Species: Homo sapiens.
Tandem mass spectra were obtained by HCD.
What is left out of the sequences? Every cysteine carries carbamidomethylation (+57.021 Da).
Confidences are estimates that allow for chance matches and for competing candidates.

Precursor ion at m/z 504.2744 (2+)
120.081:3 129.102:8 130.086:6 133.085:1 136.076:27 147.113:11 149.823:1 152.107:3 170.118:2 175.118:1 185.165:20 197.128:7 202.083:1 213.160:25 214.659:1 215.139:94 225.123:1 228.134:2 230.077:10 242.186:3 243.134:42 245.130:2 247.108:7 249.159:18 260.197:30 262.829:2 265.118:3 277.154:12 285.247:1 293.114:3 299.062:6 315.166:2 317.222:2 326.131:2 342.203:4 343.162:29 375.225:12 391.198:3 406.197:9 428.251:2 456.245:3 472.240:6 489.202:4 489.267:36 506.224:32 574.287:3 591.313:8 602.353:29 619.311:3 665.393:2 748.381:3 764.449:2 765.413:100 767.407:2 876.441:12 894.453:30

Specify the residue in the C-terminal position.
The residue is lysine (K).

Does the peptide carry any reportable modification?
None to report.

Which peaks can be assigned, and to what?
765.41 y6+ | 215.14 a2+ | 243.13 b2+ | 489.27 y4+ | 506.22 internal YLND | 260.20 y2+ | 894.45 y7+ | 343.16 internal LND | 602.35 y5+ | 136.08 imm(Y) | 249.16 internal YL-CO | 375.23 y3+ | 277.15 internal YL | 876.44 y7-H2O+ | 147.11 y1+ | 230.08 internal ND | 406.20 b3+ | 129.10 y1-H2O+ | 472.24 y4-NH3+ | 130.09 y1-NH3+ | 391.20 internal YLN | 748.38 y6-NH3+ | 293.11 internal EY | 265.12 internal EY-CO | 242.19 y2-H2O+ | 456.25 internal LNDL | 228.13 internal LN | 202.08 internal ND-CO | 225.12 b2-H2O+

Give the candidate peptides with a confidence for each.
LEYLNDLK (prob. 99%)

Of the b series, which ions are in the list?
b2 and b3.

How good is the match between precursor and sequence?
Theoretical m/z = 504.2740, thus error = +0.7 ppm.